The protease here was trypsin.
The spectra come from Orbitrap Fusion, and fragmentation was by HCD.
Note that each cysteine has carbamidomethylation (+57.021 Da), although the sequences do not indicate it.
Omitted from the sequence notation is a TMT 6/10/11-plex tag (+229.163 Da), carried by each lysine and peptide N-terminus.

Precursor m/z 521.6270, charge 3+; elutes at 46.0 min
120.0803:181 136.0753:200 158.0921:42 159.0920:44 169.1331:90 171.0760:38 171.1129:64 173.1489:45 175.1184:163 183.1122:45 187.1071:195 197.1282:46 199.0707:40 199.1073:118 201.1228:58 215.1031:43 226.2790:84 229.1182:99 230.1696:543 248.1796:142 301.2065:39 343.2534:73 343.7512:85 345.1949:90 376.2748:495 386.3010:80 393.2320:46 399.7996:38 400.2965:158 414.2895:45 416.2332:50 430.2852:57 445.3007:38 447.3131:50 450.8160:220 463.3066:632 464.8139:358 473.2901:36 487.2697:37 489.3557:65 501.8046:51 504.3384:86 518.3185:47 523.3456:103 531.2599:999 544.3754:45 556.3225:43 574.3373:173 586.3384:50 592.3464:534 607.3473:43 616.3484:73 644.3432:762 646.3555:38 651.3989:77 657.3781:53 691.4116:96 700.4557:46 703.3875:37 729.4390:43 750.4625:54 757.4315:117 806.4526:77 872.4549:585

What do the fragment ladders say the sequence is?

Precursor (3+) at m/z 521.6270: neutral mass 1561.859 Da.

y ladder, starting at 19.018 for water plus a proton, read from the C-terminus:
y1 376.2748: +357.2570 = K(+229.16)
y2 463.3066: +87.0318 = S
y3 592.3464: +129.0398 = E
y4 691.4116: +99.0652 = V
Delta mass, final y ion to intact peptide (MH+): 871.45 = an unassigned stretch

Beginning at a proton (1.007), read the b ions from the N-terminus:
b1 345.1949: +344.1876 = D with the terminal +229.16
b2 416.2332: +71.0383 = A
b3 531.2599: +115.0267 = D
b4 644.3432: +113.0833 = L/I
b5 757.4315: +113.0883 = L/I
b6 872.4549: +115.0234 = D

Peptide match DADLLDVESK; calc. mass 1561.860 Da. The masses do not tell L from I, so that choice is not read from the ladders.

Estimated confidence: 99%
Ion assignments:
187.1071	internal DV-CO
201.1228	internal DL-CO
215.1031	internal DV
229.1182	internal DL
230.1696	whole tag
345.1949	b1
376.2748	y1
416.2332	b2
445.3007	y2-H2O
463.3066	y2
531.2599	b3
574.3373	y3-H2O
592.3464	y3
616.3484	a4
644.3432	b4
691.4116	y4
757.4315	b5
872.4549	b6